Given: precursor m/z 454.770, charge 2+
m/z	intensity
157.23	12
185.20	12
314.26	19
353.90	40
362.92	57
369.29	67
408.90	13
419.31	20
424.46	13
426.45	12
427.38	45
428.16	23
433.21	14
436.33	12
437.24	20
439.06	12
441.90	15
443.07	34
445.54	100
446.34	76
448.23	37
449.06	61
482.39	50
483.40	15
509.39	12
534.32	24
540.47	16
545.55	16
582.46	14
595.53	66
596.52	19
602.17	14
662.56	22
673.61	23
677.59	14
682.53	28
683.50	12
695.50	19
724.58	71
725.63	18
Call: ALELIHGR
Confidence: 99%
PTMs: none
Theoretical neutral mass: 907.5240 Da
Matched intensity: 52%
Bonds covered: 6 of 7
Neutral mass: 907.525 Da
Identified fragments: {"a2 or y1-H2O": 157.23, "b2": 185.20, "b3": 314.26, "y6 2+": 362.92, "y3": 369.29, "y7 2+": 419.31, "b4": 427.38, "precursor-H2O 2+": 445.54, "y4": 482.39, "y4 iso1": 483.40, "b5": 540.47, "y5": 595.53, "y5 iso1": 596.52, "b6": 677.59, "y6": 724.58, "y6 iso1": 725.63}

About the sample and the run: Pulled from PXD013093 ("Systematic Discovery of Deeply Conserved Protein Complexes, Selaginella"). The origin of the sample is Selaginella moellendorffii. The sample was digested using trypsin. What were the spectra measured on? Orbitrap Fusion Lumos. Fragments were measured at unit resolution, so match them within 0.5 m/z.